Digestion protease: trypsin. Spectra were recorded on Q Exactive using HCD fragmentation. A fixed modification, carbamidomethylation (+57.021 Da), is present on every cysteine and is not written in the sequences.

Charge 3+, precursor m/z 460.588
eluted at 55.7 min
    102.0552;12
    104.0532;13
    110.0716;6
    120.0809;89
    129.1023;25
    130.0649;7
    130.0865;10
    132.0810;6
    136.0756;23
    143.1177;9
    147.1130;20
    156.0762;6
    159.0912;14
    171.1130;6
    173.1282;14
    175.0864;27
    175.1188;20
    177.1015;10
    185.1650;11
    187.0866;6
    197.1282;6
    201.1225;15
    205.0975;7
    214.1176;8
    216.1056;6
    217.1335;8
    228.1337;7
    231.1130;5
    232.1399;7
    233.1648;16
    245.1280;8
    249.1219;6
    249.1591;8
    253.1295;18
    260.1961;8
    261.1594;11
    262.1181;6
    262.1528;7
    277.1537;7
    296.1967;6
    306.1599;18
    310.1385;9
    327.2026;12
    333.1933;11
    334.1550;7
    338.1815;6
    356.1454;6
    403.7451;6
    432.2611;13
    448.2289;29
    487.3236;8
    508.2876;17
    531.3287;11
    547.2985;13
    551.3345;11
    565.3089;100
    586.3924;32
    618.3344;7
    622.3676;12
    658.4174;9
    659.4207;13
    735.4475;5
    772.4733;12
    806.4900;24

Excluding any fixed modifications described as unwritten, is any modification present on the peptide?
Nope.

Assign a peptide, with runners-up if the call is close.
{"KLFLMEAVWSR": 0.99}

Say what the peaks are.
102.0552 -> imm. E, 104.0532 -> imm. M, 120.0809 -> imm. F, 159.0912 -> imm. W, 175.1188 -> y1, 216.1056 -> y3-NH3++, 262.1528 -> y2, 448.2289 -> y3, 547.2985 -> y4, 618.3344 -> y5

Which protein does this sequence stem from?
Trans-1,2-dihydrobenzene-1,2-diol dehydrogenase (PSYICH_LOCUS4886, A0A9P0CIA7), residues 117 to 127.

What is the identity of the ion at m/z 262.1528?
The ion y2 accounts for m/z 262.1528: the last 2 residues (SR), charge 1+.